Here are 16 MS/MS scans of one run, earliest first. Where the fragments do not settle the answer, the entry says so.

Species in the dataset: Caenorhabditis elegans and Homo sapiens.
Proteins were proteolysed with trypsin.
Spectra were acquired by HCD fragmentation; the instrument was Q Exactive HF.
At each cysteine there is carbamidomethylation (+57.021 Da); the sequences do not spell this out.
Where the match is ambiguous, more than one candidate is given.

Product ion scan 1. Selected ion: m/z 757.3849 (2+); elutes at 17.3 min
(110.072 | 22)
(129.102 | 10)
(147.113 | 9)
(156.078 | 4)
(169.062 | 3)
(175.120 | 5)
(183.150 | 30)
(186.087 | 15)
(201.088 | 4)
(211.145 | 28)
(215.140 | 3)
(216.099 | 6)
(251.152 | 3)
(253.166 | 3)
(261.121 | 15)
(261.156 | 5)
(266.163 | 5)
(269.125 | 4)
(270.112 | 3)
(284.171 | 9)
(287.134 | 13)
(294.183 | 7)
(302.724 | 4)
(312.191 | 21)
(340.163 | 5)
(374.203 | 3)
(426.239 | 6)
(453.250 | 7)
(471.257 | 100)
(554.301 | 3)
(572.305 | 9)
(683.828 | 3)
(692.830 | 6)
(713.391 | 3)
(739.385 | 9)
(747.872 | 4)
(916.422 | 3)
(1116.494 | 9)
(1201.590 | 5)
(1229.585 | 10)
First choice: IRGGGSSEGDAELHK via the M+1 peak
Certainty: 70%
Fragment annotation: 147.113: y1 | 284.171: y2 | 916.422: b10 | 1116.494: b12 | 1229.585: b13 | 683.828: b14^2 | 129.102: y1-H2O | 266.163: y2-H2O | 253.166: b2-NH3 | 1201.590: a13 | 747.872: parent-H2O^2 | 110.072: imm H

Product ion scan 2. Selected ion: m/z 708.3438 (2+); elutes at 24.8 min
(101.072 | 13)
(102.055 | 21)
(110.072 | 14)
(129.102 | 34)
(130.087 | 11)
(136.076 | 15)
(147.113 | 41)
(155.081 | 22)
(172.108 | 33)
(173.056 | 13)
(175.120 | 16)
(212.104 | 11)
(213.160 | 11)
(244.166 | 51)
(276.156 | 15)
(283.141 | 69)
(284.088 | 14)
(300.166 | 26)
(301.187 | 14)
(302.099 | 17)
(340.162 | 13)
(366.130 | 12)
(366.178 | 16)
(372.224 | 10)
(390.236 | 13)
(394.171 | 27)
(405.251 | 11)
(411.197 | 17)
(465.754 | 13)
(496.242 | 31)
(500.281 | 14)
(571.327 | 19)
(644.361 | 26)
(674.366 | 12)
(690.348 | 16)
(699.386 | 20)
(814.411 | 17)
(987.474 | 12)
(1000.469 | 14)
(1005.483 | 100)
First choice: AGPGQPSDSSAAATAK
Certainty: 90%
Modifications: none
Precursor mass error: +3.0 ppm
Explained intensity: 44%
Order taken from the database: A1-G4, P6-A12, A13-A15
Fragment annotation: 147.113: y1 | 390.236: y4 | 1005.483: y11 | 283.141: b4 | 411.197: b5 | 129.102: y1-H2O | 130.087: y1-NH3 | 301.187: y3-H2O | 372.224: y4-H2O | 987.474: y11-H2O | 394.171: b5-NH3 | 101.072: a2 | 212.104: internal GPG | 340.162: internal GPGQ

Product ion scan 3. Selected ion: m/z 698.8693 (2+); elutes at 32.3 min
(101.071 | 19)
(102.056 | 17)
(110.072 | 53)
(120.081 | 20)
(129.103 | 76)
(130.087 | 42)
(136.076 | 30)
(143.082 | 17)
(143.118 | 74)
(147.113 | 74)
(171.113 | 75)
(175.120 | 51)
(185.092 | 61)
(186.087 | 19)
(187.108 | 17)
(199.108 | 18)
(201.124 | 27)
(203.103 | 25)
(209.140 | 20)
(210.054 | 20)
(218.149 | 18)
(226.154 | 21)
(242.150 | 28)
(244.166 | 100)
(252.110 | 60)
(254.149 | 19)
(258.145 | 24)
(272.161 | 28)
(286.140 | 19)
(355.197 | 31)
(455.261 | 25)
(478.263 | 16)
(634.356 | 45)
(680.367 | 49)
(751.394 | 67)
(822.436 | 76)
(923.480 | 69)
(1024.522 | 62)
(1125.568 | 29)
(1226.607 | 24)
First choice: AVTTTTAATTTTTR
Certainty: 99%
Modifications: none
Precursor mass error: +2.5 ppm
Explained intensity: 58%
Cleavage: one end was not made by the enzyme
Order taken from the database: A1-V2
Fragment annotation: 175.120: y1 | 478.263: y4 | 680.367: y6 | 751.394: y7 | 822.436: y8 | 923.480: y9 | 1024.522: y10 | 1125.568: y11 | 1226.607: y12 | 171.113: b2 | 272.161: b3 | 254.149: b3-H2O | 355.197: b4-H2O | 143.118: a2 | 244.166: a3 | 143.082: internal AA | 185.092: internal TT-H2O | 201.124: internal VT | 203.103: internal TT

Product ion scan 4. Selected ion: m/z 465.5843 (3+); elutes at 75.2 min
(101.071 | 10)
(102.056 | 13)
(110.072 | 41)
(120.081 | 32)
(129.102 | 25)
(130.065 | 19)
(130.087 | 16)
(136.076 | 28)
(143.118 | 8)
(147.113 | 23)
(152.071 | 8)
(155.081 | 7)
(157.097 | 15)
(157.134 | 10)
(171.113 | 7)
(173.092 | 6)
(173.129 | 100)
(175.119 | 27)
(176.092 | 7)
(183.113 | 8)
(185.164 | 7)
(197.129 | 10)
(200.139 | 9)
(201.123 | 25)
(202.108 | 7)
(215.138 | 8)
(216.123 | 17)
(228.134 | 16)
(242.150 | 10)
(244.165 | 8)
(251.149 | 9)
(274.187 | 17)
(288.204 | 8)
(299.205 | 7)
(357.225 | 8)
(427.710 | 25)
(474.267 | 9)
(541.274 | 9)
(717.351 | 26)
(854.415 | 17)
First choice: SLINLHNEAEVR
Certainty: 99%
Modifications: none
Precursor mass error: -0.2 ppm
Explained intensity: 53%
Cleavage: one end was not made by the enzyme
Order taken from the database: S1-L2, N4-L5, N7-E8, A9-E10
Fragment annotation: 175.119: y1 | 274.187: y2 | 474.267: y4 | 717.351: y6 | 854.415: y7 | 427.710: y7^2 | 541.274: y9^2 | 201.123: b2 | 183.113: b2-H2O | 173.129: a2 | 200.139: internal IN-CO | 228.134: internal IN | 251.149: internal LH | 102.056: imm E | 110.072: imm H

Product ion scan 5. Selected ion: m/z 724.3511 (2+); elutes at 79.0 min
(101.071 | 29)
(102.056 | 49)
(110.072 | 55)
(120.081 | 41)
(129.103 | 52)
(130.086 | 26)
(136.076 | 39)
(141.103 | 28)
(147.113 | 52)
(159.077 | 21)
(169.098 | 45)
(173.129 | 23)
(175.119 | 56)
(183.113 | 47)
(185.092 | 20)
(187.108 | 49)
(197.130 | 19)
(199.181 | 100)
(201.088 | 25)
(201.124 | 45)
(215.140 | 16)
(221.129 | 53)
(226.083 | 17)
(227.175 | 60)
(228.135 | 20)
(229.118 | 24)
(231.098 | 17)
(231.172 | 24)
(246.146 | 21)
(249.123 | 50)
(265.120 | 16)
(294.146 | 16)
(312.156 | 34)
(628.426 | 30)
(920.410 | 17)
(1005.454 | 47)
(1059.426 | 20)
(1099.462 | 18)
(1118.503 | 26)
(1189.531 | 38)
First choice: VTELGAELSN(+0.98)EER
Certainty: 60%
Fragment annotation: 175.119: y1 | 1005.454: y9 | 201.124: b2 | 183.113: b2-H2O | 312.156: b3-H2O | 173.129: a2 | 102.056: imm E

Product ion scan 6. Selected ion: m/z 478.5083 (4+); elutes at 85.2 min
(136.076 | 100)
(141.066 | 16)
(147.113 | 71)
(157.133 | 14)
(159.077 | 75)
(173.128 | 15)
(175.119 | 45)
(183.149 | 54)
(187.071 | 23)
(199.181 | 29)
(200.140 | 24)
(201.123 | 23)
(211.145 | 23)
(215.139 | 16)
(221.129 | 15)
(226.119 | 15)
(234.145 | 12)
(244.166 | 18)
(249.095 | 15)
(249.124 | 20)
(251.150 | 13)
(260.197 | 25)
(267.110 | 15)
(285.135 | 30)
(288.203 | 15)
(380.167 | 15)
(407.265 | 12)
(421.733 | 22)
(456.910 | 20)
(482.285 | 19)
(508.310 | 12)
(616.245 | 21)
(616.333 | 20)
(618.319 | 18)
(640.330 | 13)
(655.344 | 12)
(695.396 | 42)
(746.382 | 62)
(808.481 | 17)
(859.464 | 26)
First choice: DALIEHASQHLNVGHLR via the M+1 peak
Certainty: 99%
Modifications: none
Explained intensity: 26%
Order taken from the database: D1-A2, L3-E5, A7-H10, N12-V13, G14-H15
Fragment annotation: 175.119: y1 | 288.203: y2 | 482.285: y4 | 695.396: y6 | 808.481: y7 | 616.333: y11^2 | 456.910: y12^3 | 187.071: b2 | 159.077: a2

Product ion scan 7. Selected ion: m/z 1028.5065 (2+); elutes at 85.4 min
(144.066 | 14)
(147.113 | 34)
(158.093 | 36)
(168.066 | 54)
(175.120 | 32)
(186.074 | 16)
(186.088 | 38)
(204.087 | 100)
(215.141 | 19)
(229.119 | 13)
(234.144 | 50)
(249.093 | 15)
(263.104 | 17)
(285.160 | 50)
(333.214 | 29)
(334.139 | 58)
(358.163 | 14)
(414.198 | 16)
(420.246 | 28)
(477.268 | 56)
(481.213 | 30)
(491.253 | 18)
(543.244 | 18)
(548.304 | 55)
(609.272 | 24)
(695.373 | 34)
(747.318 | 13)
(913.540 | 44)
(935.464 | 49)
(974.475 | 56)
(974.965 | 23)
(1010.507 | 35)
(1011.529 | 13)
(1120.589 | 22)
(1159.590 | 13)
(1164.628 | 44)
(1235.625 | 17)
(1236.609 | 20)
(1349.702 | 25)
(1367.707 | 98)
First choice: NAVEEYLDGKPTSSDTISK via the M+2 peak
Certainty: 99%
Modifications: none
Explained intensity: 26%
Order taken from the database: N1-A2, Y6-L7, G9-K10, P11-I17
Fragment annotation: 147.113: y1 | 234.144: y2 | 935.464: y9 | 1120.589: y11 | 1235.625: y12 | 186.088: b2 | 285.160: b3 | 414.198: b4 | 543.244: b5 | 158.093: a2 | 358.163: internal VEE

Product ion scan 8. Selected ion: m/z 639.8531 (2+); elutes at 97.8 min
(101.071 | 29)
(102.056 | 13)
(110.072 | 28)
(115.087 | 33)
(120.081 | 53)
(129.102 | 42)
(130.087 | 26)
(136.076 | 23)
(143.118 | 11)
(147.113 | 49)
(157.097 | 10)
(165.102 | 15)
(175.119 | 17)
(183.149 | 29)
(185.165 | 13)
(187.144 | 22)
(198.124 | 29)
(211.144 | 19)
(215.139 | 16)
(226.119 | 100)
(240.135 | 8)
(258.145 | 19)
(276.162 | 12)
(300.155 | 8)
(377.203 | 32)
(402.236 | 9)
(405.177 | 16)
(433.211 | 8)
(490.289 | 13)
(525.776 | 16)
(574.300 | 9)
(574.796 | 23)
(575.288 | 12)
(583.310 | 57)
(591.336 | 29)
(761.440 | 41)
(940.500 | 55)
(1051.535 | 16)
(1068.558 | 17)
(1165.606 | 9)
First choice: unidentified

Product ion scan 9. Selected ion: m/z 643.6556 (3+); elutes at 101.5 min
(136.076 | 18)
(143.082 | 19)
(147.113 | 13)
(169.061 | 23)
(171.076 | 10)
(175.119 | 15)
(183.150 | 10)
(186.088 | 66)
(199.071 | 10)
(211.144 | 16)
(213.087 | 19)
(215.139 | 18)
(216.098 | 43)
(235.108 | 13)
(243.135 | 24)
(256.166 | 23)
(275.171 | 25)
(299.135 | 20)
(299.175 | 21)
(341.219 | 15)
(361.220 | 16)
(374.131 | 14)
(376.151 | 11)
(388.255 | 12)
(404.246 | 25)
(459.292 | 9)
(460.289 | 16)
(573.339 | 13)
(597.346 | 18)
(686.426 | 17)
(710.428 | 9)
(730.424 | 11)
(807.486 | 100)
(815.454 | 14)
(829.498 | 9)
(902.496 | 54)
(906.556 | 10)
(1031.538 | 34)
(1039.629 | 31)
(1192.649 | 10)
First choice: TNTADFSGNDVPLHVSVR
Certainty: 99%
Modifications: none
Precursor mass error: +3.2 ppm
Explained intensity: 38%
Cleavage: one end was not made by the enzyme
Order taken from the database: T1-N2, T3-S7, G8-D10, S16-V17
Fragment annotation: 175.119: y1 | 361.220: y3 | 460.289: y4 | 597.346: y5 | 299.175: y5^2 | 710.428: y6 | 807.486: y7 | 404.246: y7^2 | 906.556: y8 | 1192.649: y11 | 216.098: b2 | 199.071: b2-NH3 | 299.135: b3-H2O | 374.131: internal SGND

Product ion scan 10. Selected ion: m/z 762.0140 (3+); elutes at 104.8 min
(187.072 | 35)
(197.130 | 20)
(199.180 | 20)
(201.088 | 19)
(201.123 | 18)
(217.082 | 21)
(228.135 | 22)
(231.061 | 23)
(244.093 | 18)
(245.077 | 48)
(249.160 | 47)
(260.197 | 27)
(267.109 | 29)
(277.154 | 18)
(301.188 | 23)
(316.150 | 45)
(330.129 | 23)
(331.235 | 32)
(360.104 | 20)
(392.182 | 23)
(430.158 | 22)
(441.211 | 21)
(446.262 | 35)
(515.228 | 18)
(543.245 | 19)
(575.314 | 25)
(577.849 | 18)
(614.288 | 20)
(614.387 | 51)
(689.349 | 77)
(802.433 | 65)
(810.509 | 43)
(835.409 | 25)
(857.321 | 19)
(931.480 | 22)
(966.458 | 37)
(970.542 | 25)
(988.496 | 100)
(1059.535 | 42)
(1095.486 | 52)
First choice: IYDETGSVDDEAGELNEDALK via the M+1 peak
Certainty: 99%
Modifications: none
Explained intensity: 58%
Order taken from the database: I1-Y2, E4-E11, N16-E17, L20-K21
Fragment annotation: 260.197: y2 | 331.235: y3 | 446.262: y4 | 689.349: y6 | 802.433: y7 | 931.480: y8 | 988.496: y9 | 1059.535: y10 | 277.154: b2 | 392.182: b3 | 249.160: a2 | 187.072: internal GE | 201.088: internal EA | 217.082: internal DE-CO | 228.135: internal LN | 231.061: internal DD | 244.093: internal NE | 245.077: internal DE | 330.129: internal VDD | 360.104: internal DDE | 430.158: internal NEDA

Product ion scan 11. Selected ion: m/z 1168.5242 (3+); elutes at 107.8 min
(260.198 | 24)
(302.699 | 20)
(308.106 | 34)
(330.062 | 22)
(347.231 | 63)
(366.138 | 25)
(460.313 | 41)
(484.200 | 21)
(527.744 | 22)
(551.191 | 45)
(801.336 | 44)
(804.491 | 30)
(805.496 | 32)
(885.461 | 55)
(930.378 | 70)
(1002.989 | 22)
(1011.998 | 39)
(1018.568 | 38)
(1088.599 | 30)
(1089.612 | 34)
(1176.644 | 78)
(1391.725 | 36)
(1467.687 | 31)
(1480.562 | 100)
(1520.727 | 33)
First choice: FCGADPRDETSDEPSTSEESQSADVSSAVISIK via the M+2 peak
Certainty: 90%
Modifications: only the fixed ones
Explained intensity: 58%
Order taken from the database: F1-C2, G3-D5, P6-E13, P14-E19, S20-Q21, D24-V25, S26-V29, I32-K33
Fragment annotation: 260.198: y2 | 347.231: y3 | 460.313: y4 | 804.491: y8 | 1018.568: y10 | 1089.612: y11 | 1176.644: y12 | 1391.725: y14 | 308.106: b2 | 551.191: b5 | 1480.562: b13 | 1002.989: y20-NH3^2 | 805.496: y8 13C

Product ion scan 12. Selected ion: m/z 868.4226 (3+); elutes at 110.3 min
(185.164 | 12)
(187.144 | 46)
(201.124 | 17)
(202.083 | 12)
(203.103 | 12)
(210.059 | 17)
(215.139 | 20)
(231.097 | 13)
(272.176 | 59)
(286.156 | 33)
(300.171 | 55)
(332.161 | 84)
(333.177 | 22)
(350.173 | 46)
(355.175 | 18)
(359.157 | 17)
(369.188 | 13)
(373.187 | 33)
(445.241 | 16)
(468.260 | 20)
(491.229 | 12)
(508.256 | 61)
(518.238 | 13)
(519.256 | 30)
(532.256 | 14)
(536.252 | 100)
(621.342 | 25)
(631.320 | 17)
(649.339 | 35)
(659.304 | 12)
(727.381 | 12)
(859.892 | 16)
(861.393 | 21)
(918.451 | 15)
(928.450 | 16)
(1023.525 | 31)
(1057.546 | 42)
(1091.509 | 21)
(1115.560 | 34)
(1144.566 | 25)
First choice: GGGGSGPSPISPRPTTEPQDFYELR via the M+1 peak
Certainty: 60%
Not ruled out: TITEQIQEVENNM(+15.99)PETSHFLAR 10%
The fragments do not clearly separate these candidates.
Fragment annotation (top candidate): 727.381: y5 | 918.451: y15^2 | 1023.525: y17^2 | 1115.560: y19^2

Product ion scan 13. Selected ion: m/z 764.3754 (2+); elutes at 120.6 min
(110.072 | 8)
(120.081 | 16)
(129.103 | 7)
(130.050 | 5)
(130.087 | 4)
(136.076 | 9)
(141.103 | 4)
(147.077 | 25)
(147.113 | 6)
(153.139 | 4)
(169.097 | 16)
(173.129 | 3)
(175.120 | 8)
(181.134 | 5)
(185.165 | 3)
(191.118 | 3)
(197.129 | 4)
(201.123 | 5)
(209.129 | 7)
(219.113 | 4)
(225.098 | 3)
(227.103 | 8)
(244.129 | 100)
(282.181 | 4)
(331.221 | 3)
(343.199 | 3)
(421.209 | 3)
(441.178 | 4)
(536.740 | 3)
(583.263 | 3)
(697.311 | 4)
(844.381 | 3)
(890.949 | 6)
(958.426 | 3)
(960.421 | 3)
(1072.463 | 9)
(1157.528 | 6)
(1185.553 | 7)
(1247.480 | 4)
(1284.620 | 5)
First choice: HSMLNNFNNIVPQ
Certainty: 99%
Modifications: none
Precursor mass error: +4.1 ppm
Explained intensity: 63%
Cleavage: one end was not made by the enzyme
Order taken from the database: H1-S2, M3-N5
Fragment annotation: 147.077: y1 | 244.129: y2 | 343.199: y3 | 225.098: b2 | 583.263: b5 | 697.311: b6 | 844.381: b7 | 958.426: b8 | 1072.463: b9 | 536.740: b9^2 | 1185.553: b10 | 1284.620: b11 | 130.050: y1-NH3 | 227.103: y2-NH3 | 197.129: internal VP | 110.072: imm H | 120.081: imm F

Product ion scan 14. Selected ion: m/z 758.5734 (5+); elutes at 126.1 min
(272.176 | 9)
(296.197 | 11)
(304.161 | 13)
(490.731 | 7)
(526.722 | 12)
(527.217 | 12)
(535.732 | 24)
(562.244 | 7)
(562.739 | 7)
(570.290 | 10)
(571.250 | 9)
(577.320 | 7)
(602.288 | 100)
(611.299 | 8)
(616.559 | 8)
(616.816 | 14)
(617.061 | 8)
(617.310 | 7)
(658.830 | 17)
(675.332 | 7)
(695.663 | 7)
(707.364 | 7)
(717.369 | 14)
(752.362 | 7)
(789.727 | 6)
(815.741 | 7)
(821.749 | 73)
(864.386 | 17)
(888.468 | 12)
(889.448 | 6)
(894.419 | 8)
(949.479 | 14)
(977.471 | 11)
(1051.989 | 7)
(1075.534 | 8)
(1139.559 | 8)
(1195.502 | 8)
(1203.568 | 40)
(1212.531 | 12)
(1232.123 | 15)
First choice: QFEHDLNEGAAIPTDFRPEHLQQTAEHVSEITK via the M+1 peak
Certainty: 60%
Fragment annotation: 577.320: y5 | 717.369: y18^3 | 1232.123: y21^2 | 821.749: y21^3 | 535.732: b9^2 | 571.250: b10^2 | 1212.531: b11 | 526.722: b9-H2O^2 | 527.217: b9-NH3^2 | 562.244: b10-H2O^2 | 562.739: b10-NH3^2 | 1195.502: b11-NH3 | 617.310: internal PTDFR

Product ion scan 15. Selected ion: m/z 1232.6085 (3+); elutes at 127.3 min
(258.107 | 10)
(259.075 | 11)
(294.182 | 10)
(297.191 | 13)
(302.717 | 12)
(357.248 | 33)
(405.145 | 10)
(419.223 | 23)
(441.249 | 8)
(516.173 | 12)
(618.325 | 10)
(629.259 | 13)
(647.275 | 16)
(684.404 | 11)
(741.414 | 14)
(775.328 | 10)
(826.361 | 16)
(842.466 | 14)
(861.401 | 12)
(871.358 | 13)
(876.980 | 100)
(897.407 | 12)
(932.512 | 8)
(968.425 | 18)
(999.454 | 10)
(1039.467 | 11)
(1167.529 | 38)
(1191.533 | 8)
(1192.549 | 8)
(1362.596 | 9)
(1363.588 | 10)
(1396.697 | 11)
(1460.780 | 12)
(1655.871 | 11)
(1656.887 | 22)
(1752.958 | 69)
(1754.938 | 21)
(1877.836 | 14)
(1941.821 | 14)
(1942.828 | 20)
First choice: EM(+15.99)EQLQPAKPSDDDAAAQPPVFTQQLTGPTEPLK via the M+2 peak
Certainty: 90%
Modifications: oxidation on M2
Explained intensity: 63%
Order taken from the database: E1-L5, P7-Q18, P20-F22, T23-L26, P29-E31, P32-K34
Fragment annotation: 357.248: y3 | 684.404: y6 | 741.414: y7 | 842.466: y8 | 1655.871: y15 | 1752.958: y16 | 876.980: y16^2 | 647.275: b5 | 775.328: b6 | 1941.821: b18 | 1191.533: b22^2 | 932.512: y17-NH3^2 | 259.075: b2-H2O | 516.173: b4-H2O | 629.259: b5-H2O | 258.107: internal EQ | 294.182: internal PPV | 297.191: internal PAK | 405.145: internal M(+15.99)EQ | 441.249: internal PPVF | 1656.887: y15 13C | 1942.828: b18 13C

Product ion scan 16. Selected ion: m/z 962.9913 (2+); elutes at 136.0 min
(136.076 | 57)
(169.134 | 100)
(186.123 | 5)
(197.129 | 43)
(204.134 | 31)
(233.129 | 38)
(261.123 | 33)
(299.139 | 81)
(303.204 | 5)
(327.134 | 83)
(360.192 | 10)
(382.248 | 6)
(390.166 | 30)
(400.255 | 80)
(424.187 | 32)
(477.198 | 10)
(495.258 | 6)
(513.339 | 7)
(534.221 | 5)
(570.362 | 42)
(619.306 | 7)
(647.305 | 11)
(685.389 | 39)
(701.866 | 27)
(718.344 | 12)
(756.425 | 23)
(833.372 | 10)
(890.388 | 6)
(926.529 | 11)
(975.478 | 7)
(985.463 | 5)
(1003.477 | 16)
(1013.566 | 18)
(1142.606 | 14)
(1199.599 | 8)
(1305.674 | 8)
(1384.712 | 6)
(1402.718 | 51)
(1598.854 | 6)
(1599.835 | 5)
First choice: YYPVPYESGLAN(+0.98)GLPVGK
Certainty: 99%
Modifications: deamidation on N12
Precursor mass error: +3.2 ppm
Explained intensity: 92%
Order taken from the database: G9-L10, G17-K18
Fragment annotation: 204.134: y2 | 303.204: y3 | 400.255: y4 | 513.339: y5 | 570.362: y6 | 685.389: y7 | 756.425: y8 | 926.529: y10 | 1013.566: y11 | 1142.606: y12 | 1305.674: y13 | 1402.718: y14 | 701.866: y14^2 | 1598.854: y16 | 327.134: b2 | 424.187: b3 | 186.123: y2-H2O | 382.248: y4-H2O | 1384.712: y14-H2O | 299.139: a2 | 169.134: internal PV-CO | 197.129: internal PV | 233.129: internal YP-CO | 261.123: internal YP | 360.192: internal YPV | 390.166: internal PYE | 477.198: internal PYES | 534.221: internal PYESG | 647.305: internal PYESGL | 136.076: imm Y